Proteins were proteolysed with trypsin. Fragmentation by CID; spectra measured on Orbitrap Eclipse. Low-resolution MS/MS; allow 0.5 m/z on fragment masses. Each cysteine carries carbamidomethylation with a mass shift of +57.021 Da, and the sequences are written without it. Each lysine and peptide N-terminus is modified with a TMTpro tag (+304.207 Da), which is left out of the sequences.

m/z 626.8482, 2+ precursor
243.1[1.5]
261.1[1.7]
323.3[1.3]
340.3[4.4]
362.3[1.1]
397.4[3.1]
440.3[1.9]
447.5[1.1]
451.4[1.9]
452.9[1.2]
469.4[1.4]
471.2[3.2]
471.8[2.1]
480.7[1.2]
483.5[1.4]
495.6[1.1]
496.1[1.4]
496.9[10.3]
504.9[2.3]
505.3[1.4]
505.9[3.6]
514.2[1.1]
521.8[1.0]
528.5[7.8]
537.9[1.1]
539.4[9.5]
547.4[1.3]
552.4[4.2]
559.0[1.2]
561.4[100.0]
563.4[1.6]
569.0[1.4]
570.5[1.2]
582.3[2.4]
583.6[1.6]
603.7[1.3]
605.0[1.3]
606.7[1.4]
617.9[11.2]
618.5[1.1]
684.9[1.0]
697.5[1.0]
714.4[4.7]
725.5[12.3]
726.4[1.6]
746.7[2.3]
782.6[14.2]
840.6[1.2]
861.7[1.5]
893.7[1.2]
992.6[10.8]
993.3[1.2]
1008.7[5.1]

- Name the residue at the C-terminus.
  Leucine or isoleucine, written L/I.

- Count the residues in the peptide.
  Peptide length = 8 residues.

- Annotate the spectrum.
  {"471.2": "y4", "528.5": "y5 +G", "714.4": "y6 +W", "539.4": "b2 +SF", "725.5": "b3 +W", "782.6": "b4 +G", "992.6": "b6 +PL", "617.9": "parent-H2O²⁺", "726.4": "b3 iso1"}

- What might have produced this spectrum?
  SFWGPLEL
Certainty: firm
Alternatives: n/a

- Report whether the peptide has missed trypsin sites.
  There are none.

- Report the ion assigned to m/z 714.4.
  The peak at m/z 714.4 is y6: the last 6 residues (WGPLEL), charge 1+.

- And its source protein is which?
  Protein RUFY3 (Rufy3, Q9D394), residues 128 to 135.

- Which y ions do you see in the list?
  y4, y5 and y6.